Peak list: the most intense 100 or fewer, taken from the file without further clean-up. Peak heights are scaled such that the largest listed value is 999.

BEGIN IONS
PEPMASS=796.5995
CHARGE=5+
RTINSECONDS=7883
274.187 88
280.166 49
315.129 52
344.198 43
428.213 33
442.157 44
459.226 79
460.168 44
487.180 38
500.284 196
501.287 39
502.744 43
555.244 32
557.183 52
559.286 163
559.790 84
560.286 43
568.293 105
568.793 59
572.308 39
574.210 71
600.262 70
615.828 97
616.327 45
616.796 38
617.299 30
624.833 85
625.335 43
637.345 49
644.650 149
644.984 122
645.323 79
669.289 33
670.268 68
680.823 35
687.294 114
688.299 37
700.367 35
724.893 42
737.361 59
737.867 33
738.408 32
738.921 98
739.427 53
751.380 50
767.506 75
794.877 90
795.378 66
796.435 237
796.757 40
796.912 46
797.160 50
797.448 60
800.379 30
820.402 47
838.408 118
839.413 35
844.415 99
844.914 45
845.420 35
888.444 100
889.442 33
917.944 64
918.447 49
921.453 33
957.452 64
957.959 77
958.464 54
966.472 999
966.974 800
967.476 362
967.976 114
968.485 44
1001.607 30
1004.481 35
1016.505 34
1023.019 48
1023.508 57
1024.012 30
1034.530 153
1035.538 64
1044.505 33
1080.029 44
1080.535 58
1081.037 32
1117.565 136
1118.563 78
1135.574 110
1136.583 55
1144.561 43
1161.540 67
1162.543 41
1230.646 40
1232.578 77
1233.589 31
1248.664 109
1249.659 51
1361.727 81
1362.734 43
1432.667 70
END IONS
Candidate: LLQSHN(deam)GSPVTLLSGDAENIPFVDLQASADHNHPEVR
Posterior probability: 98%
Other candidates: none in contention
Modified residues: deamidation on N6
Calculated monoisotopic mass: 3977.9508 Da
Precursor mass error: +2.6 ppm
Matched intensity: 77%
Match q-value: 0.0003
Protein's organism: Leishmania tarentolae
Peak identities: 274.187 is y2, 500.284 is y4, 637.345 is y5, 888.444 is y7, 1161.540 is y10, 1232.578 is y11, 616.796 is y11++, 680.823 is y12++, 737.361 is y13++, 794.877 is y14++, 844.415 is y15++, 917.944 is y16++, 966.472 is y17++, 644.650 is y17+++, 1023.019 is y18++, 1080.029 is y19++, 1144.561 is y20++, 751.380 is b7, 838.408 is b8, 1034.530 is b10, 1135.574 is b11, 568.293 is b11++, 1248.664 is b12, 624.833 is b12++, 1361.727 is b13, 724.893 is b14++, 820.402 is b8-H2O, 459.226 is b9-H2O++, 1016.505 is b10-H2O, 1117.565 is b11-H2O, 559.286 is b11-H2O++, 1230.646 is b12-H2O, 615.828 is b12-H2O++, 315.129 is AEN internal, 344.198 is PFV internal, 428.213 is AENI internal, 572.308 is PFVDL internal, 700.367 is PFVDLQ internal, 501.287 is y4 isotope, 559.790 is b11-H2O++ isotope, 560.286 is b11-H2O++ 2nd isotope, 568.793 is b11++ isotope, 616.327 is b12-H2O++ isotope, 617.299 is y11++ isotope, 625.335 is b12++ isotope, 644.984 is y17+++ isotope, 645.323 is y17+++ 2nd isotope, 737.867 is y13++ isotope, 795.378 is y14++ isotope, 839.413 is b8 isotope, 844.914 is y15++ isotope, 845.420 is y15++ 2nd isotope, 889.442 is y7 isotope, 918.447 is y16++ isotope, 966.974 is y17++ isotope, 967.476 is y17++ 2nd isotope, 967.976 is y17++ 3rd isotope, 1035.538 is b10 isotope, 1080.535 is y19++ isotope, 1081.037 is y19++ 2nd isotope, 1118.563 is b11-H2O isotope, 1136.583 is b11 isotope, 1162.543 is y10 isotope, 1233.589 is y11 isotope, 1249.659 is b12 isotope, 1362.734 is b13 isotope

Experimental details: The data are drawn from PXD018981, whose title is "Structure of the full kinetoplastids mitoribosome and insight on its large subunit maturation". The study's record names Leishmania tarentolae and Trypanosoma cruzi cruzi. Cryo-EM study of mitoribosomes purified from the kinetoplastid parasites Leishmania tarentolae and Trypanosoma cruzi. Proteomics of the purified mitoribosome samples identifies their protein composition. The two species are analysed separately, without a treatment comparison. The protein sample was treated with trypsin for digestion. Instrument: Q Exactive (fragmentation by HCD).